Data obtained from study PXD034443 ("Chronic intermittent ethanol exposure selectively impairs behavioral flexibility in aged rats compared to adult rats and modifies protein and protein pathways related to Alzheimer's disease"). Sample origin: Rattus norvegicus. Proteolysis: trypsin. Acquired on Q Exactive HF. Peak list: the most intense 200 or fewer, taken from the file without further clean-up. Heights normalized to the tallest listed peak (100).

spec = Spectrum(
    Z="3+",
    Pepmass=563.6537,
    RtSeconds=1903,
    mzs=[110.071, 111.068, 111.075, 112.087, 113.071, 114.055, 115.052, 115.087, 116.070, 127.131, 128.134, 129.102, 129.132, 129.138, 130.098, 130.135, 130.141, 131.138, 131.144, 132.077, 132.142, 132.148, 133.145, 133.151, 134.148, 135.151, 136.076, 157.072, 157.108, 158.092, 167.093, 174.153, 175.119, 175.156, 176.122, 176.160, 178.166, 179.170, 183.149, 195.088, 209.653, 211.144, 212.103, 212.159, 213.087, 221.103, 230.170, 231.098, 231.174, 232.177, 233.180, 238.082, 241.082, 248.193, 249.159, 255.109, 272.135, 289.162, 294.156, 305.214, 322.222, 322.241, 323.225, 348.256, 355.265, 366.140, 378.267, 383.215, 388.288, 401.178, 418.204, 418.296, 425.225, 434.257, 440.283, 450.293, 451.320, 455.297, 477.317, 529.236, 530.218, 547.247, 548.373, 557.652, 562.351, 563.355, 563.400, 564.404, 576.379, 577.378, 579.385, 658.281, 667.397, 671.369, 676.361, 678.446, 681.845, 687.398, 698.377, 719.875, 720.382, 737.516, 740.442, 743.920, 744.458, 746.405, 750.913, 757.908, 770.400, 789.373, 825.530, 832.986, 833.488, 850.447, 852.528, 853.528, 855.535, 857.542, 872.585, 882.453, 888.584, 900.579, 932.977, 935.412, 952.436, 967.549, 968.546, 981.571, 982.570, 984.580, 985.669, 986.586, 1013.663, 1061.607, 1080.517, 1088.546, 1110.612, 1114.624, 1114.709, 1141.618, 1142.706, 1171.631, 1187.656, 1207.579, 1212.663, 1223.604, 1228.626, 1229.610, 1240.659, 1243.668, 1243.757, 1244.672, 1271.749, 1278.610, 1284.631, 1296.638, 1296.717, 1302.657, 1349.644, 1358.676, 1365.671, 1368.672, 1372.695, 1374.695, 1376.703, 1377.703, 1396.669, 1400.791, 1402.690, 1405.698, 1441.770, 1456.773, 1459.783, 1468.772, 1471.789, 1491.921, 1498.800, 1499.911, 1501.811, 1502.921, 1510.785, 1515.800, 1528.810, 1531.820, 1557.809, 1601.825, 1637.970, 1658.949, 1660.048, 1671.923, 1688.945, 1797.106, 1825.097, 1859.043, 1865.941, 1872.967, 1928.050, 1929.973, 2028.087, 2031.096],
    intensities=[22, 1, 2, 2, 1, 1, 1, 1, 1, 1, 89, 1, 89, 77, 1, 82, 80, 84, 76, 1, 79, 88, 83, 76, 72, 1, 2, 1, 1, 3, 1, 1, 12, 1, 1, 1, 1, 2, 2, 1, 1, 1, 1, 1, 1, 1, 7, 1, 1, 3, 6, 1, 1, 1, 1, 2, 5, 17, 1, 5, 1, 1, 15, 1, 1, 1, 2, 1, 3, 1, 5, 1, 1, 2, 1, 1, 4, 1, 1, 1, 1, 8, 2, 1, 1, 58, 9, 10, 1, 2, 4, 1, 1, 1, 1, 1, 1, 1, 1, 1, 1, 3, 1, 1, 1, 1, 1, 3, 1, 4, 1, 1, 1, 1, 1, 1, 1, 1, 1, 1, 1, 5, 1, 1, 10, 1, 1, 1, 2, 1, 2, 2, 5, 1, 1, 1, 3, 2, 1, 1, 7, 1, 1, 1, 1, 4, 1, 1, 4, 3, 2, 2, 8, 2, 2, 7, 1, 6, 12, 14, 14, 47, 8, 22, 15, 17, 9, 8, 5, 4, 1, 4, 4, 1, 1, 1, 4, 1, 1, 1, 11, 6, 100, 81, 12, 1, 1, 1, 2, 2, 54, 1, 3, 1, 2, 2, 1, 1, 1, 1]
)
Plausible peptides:
1. [TMTpro]-K[TMTpro]YIEEENR (99%)
Precursor mass error: +0.1 ppm; Explained intensity: 63%; Cleavages seen: 7 of 7; Protein match: Multiple C2 and transmembrane domain-containing protein 1 (Mctp1, D4ABL6); Residues: 708-715; Precursor neutral mass: 1687.939 Da
Fragment matches: y1 +R at 175.119, y2 +N at 289.162, y3 +E at 418.204, y4 +E at 547.247, y6 +IE at 789.373, y7 +Y at 952.436, b1 +[TMTpro]-K[TMTpro] at 737.516, b2 +Y at 900.579, b3 +I at 1013.663, b4 +E at 1142.706, b5 +E at 1271.749, b6 +E at 1400.791, y1-H2O at 157.108, y1-NH3 at 158.092, y2-NH3 at 272.135, y3-NH3 at 401.178, y4-H2O at 529.236, y4-NH3 at 530.218, y5-H2O at 658.281, y7-NH3 at 935.412, a2 at 872.585, a3 at 985.669, a4 at 1114.709, a5 at 1243.757, parent-H2O³⁺ at 557.652, parent at 1688.945, immonium R-NH3 at 112.087, immonium Y at 136.076, tag ion at 305.214, reporter ion at 127.131, reporter ion at 128.134, reporter ion at 129.132, reporter ion at 129.138, reporter ion at 130.135, reporter ion at 130.141, reporter ion at 131.138, reporter ion at 131.144, reporter ion at 132.142, reporter ion at 132.148, reporter ion at 133.145, reporter ion at 133.151, reporter ion at 134.148, reporter ion at 135.151, y1 isotope at 176.122